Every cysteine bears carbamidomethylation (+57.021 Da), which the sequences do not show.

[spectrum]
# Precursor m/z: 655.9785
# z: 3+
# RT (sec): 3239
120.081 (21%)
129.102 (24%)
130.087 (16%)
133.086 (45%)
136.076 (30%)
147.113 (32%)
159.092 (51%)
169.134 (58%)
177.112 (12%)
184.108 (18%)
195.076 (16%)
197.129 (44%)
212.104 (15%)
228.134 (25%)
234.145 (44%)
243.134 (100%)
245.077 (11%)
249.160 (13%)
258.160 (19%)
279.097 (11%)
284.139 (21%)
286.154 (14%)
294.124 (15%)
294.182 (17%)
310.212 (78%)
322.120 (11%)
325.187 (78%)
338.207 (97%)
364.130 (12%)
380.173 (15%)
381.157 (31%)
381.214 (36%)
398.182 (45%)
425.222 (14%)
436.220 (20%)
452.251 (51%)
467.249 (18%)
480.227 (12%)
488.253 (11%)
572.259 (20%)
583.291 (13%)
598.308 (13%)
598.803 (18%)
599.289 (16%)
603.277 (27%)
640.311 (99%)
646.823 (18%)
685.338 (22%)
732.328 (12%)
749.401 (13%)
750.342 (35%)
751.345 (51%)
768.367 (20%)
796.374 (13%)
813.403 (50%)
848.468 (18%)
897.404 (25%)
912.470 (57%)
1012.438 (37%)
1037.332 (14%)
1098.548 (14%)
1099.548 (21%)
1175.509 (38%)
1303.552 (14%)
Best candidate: [Gln->pyro-Glu]-QLIEPVQYDEQGMAFSK [secure, 99%]
Modified residues: cyclisation to pyroglutamate on the N-terminus
Theoretical neutral mass: 1964.9190 Da
Mass error: -2.7 ppm
Intensity explained: 58%
Bond coverage: 13 of 16
Protein: Small ribosomal subunit protein uS9m (MRPS9, P82933)
Taxon: Homo sapiens
Observed mass: 1964.914 Da
Residues whose order the peaks leave open: Q1-I3, P5-V6
Ion assignments:
immonium F	120.081
y1-H2O+	129.102
y1-NH3+	130.087
immonium Y	136.076
y1+	147.113
a2+	197.129
internal VQ	228.134
y2+	234.145
internal IE	243.134
internal DE	245.077
internal YD	279.097
a3+	310.212
internal PVQ	325.187
b3+	338.207
y3+	381.214
y4+	452.251
b4+	467.249
internal PVQY	488.253
y5+	583.291
internal PVQYD	603.277
y6+	640.311
y13++	750.342
y7-NH3+	751.345
y7+	768.367
y8+	897.404
y9+	1012.438
y10+	1175.509
y11+	1303.552
Further peaks fit a co-eluting peptide: NPWVQIM[Oxidation]MFK (2+), giving b2+ 212.104, y2+ 294.182, b3+ 398.182, y3+ 425.222, y4+ 572.259, y5+ 685.338, y6+ 813.403, y7+ 912.470, y8+ 1098.548

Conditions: The sample was obtained from Homo sapiens. The enzyme used for digestion was trypsin. The data were collected using HCD fragmentation.